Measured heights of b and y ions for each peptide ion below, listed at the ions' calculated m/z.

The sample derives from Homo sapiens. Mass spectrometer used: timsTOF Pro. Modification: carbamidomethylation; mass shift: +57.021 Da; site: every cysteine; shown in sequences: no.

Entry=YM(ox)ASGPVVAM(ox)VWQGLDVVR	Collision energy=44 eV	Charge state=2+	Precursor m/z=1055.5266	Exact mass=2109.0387
mz | Height | assignment
274.187 | 565 | y2
311.106 | 565 | b2
373.256 | 454 | y3
382.143 | 629 | b3
469.175 | 444 | b4
488.283 | 472 | y4
526.197 | 398 | b5
601.367 | 102 | y5
658.388 | 871 | y6
722.318 | 324 | b7
786.447 | 769 | y7
821.386 | 537 | b8
892.423 | 398 | b9
972.526 | 704 | y8
1039.459 | 426 | b10
1071.595 | 1000 | y9
1138.527 | 185 | b11
1218.630 | 389 | y10
1289.667 | 194 | y11
1388.735 | 398 | y12
1584.857 | 407 | y14
1641.878 | 185 | y15

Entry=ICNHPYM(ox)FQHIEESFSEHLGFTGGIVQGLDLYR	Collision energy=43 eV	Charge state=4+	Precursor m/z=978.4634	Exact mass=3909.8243
mz | Height | assignment
274.122 | 405 | b2
451.266 | 845 | y3
525.224 | 702 | b4
622.277 | 369 | b5
719.888 | 524 | y13^2
729.326 | 452 | b11^2
736.399 | 702 | y6
785.340 | 310 | b6
864.457 | 298 | y7
963.526 | 286 | y8
981.508 | 274 | y18^2
1055.042 | 536 | y19^2
1133.631 | 286 | y10
1190.653 | 131 | y11
1227.600 | 1000 | y22^2
1291.700 | 738 | y12
1352.672 | 762 | y24^2

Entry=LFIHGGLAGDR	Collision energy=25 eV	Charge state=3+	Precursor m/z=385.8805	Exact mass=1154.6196
mz | Height | assignment
347.167 | 917 | y3
391.699 | 889 | y8^2
418.204 | 1000 | y4
568.324 | 694 | b5
588.310 | 333 | y6
625.346 | 819 | b6
645.331 | 639 | y7

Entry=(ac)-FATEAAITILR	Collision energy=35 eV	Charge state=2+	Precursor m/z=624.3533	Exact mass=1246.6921
mz | Height | assignment
261.123 | 312 | b2
288.203 | 456 | y2
362.171 | 236 | b3
401.287 | 388 | y3
491.214 | 116 | b4
502.335 | 392 | y4
562.251 | 392 | b5
615.419 | 408 | y5
633.288 | 312 | b6
686.456 | 536 | y6
757.493 | 1000 | y7
886.536 | 364 | y8
987.583 | 428 | y9
1058.620 | 192 | y10

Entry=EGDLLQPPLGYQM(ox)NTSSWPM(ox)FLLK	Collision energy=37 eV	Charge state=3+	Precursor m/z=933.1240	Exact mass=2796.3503
mz | Height | assignment
302.098 | 473 | b3
382.722 | 521 | y6^2
415.182 | 331 | b4
475.762 | 562 | y7^2
520.349 | 396 | y4
528.266 | 468 | b5
656.325 | 491 | b6
753.378 | 574 | b7
764.438 | 473 | y6
850.430 | 130 | b8
889.418 | 195 | y14^2
917.929 | 444 | y15^2
950.517 | 166 | y7
963.515 | 183 | b9
1020.536 | 148 | b10
1022.997 | 1000 | y17^2
1037.549 | 639 | y8
1071.524 | 970 | y18^2
1124.581 | 195 | y9
1183.599 | 130 | b11
1225.629 | 59 | y10

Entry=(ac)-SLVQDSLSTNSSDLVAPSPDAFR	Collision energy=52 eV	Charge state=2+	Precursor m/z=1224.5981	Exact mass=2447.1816
mz | Height | assignment
342.202 | 616 | b3
393.224 | 544 | y3
508.251 | 328 | y4
585.288 | 640 | b5
605.304 | 392 | y5
672.320 | 192 | b6
692.336 | 184 | y6
785.404 | 720 | b7
789.389 | 1000 | y7
860.426 | 480 | y8
872.436 | 528 | b8
959.495 | 424 | y9
1072.579 | 288 | y10
1087.527 | 472 | b10
1174.559 | 376 | b11
1261.591 | 176 | b12
1274.638 | 80 | y12
1361.670 | 168 | y13
1376.618 | 88 | b13
1576.760 | 88 | y15

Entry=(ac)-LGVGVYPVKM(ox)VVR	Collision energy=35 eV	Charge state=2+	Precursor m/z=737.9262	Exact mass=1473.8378
mz | Height | assignment
312.192 | 1000 | b3
369.213 | 160 | b4
468.282 | 587 | b5
728.398 | 314 | b7
1007.571 | 299 | y8
1102.597 | 304 | b10
1163.661 | 211 | y10

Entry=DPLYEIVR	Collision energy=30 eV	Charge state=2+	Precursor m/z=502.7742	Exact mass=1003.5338
mz | Height | assignment
213.087 | 320 | b2
274.187 | 254 | y2
326.171 | 114 | b3
387.271 | 257 | y3
516.314 | 373 | y4
618.277 | 53 | b5
679.377 | 1000 | y5
792.461 | 426 | y6
889.514 | 97 | y7

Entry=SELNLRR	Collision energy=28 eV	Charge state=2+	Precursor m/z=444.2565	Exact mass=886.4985
mz | Height | assignment
217.082 | 447 | b2
330.166 | 350 | b3
331.220 | 528 | y2
444.209 | 423 | b4
557.293 | 366 | b5
558.347 | 772 | y4
671.431 | 537 | y5
713.394 | 1000 | b6

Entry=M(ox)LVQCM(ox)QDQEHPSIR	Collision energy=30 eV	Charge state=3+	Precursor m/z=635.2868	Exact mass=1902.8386
mz | Height | assignment
261.127 | 279 | b2
288.203 | 221 | y2
305.177 | 290 | y5^2
360.195 | 1000 | b3
369.698 | 272 | y6^2
375.235 | 355 | y3
433.728 | 269 | y7^2
472.288 | 697 | y4
488.254 | 269 | b4
491.241 | 269 | y8^2
555.270 | 190 | y9^2
609.347 | 297 | y5
628.788 | 172 | y10^2
648.284 | 90 | b5
708.803 | 417 | y11^2
716.786 | 210 | b11^2
738.389 | 135 | y6
765.313 | 241 | b12^2
772.833 | 272 | y12^2
822.367 | 179 | y13^2
866.448 | 200 | y7
878.909 | 172 | y14^2
923.378 | 217 | b7
981.475 | 172 | y8
1109.533 | 176 | y9